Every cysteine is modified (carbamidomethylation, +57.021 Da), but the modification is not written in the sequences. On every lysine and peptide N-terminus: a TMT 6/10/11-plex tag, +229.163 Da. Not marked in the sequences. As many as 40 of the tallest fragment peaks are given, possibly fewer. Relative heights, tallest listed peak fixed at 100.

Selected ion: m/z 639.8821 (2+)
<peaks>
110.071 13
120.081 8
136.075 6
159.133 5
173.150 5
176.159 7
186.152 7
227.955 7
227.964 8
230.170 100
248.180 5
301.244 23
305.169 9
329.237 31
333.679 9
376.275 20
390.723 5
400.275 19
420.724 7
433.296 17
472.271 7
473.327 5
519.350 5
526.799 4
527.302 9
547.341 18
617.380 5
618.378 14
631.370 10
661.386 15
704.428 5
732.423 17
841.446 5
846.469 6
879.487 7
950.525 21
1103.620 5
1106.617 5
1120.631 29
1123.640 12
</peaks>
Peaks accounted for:
376.28,y(1) +K
433.30,y(2) +G
618.38,y(4) +AN
879.49,y(6) +FN
950.53,y(7) +A
329.24,b(1) +V
400.28,b(2) +A
547.34,b(3) +F
661.39,b(4) +N
732.42,b(5) +A
846.47,b(6) +N
301.24,a(1)
519.35,a(3)
704.43,a(5)
631.37,precursor-NH3 2+
120.08,imm F
230.17,intact tag
Possible sequences:
1) VAFNANGK [99%]
Modifications: only the fixed ones | Molecular formula: C52[13C]8H97N13[15N]2O15 | Monoisotopic mass: 1277.7498 Da | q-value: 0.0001 | Species: Drosophila melanogaster | Observed mass: 1277.750 Da | Residues whose order the peaks leave open: none

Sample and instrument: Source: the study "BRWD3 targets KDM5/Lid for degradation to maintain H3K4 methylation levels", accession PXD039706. The specimen is from Drosophila melanogaster. The study asks how the Cul4-DDB1 substrate receptor BRWD3 controls H3K4 methylation in Drosophila. Anti-HA immunoprecipitates from embryos expressing BRWD3-HA and from Oregon-R control embryos (three biological replicates each) were TMT-labelled, pooled and analysed together to find BRWD3 interactors. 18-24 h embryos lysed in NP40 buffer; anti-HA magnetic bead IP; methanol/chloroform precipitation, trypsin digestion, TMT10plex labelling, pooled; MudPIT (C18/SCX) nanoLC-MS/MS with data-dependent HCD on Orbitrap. The sample: material: embryos; time: 18-24 h after egg laying; extract: anti-HA immunoprecipitation; mixed conditions: BRWD3-HA IP and Oregon-R control IP, 3 replicates each. Protein digestion was performed with trypsin. The spectra come from Orbitrap Fusion, and fragmentation was by HCD.